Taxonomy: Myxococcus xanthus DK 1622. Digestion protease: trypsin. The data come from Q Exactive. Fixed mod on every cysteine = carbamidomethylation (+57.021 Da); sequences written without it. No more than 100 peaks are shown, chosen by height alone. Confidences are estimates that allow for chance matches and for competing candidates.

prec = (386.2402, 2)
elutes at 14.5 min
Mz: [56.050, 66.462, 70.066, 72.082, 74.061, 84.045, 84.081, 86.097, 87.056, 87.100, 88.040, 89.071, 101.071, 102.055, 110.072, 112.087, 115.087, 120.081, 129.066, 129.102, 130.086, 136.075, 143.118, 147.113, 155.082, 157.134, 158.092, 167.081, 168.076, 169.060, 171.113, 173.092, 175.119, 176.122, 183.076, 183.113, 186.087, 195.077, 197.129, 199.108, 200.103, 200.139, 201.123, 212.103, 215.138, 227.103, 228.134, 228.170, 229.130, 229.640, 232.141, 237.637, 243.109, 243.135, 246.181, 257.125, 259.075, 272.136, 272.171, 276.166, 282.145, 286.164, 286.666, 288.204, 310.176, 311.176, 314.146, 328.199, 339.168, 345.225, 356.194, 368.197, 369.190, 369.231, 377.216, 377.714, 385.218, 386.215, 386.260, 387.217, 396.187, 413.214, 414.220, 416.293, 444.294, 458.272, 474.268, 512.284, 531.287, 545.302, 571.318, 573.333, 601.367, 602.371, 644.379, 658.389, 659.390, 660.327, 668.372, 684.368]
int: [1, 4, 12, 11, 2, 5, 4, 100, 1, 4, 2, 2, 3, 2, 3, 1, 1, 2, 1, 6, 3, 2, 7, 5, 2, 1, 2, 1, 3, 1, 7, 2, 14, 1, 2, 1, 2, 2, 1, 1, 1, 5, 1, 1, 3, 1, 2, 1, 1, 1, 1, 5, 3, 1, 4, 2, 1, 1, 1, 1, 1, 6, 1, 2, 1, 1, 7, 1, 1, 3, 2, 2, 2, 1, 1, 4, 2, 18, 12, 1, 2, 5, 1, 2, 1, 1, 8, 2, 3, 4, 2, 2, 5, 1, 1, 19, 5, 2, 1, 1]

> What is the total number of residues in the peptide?
Number of residues: 8.

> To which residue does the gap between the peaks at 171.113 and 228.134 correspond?
Peak-to-peak difference 57.021; matches glycine (G), residue mass 57.021.

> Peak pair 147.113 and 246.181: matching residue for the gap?
Gap 99.068: valine (V), residue mass 99.068.

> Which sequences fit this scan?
{"LGGQAVVK": "99%"}

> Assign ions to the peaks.
Imm-V 72.08; Imm-Q-NH3 84.05; Imm-K-NH3 84.08; Imm-L/I 86.10; Imm-L/I iso1 87.10; Imm-Q 101.07; y(1)-H2O 129.10; y(1)-NH3 130.09; a(2) 143.12; y(1) 147.11; internal GQ-CO 158.09; b(2) 171.11; internal GQ 186.09; internal QA 200.10; a(3) 200.14; b(3) 228.13; y(2)-H2O 228.17; internal GGQ 243.11; y(2) 246.18; internal GQA 257.13; internal GGQA 314.15; a(4) 328.20; b(4)-NH3 339.17; b(4) 356.19; y(6) 601.37; y(6) iso1 602.37; y(7) 658.39; y(7) iso1 659.39

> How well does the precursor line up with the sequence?
Computed m/z 386.2398, giving +1.0 ppm error.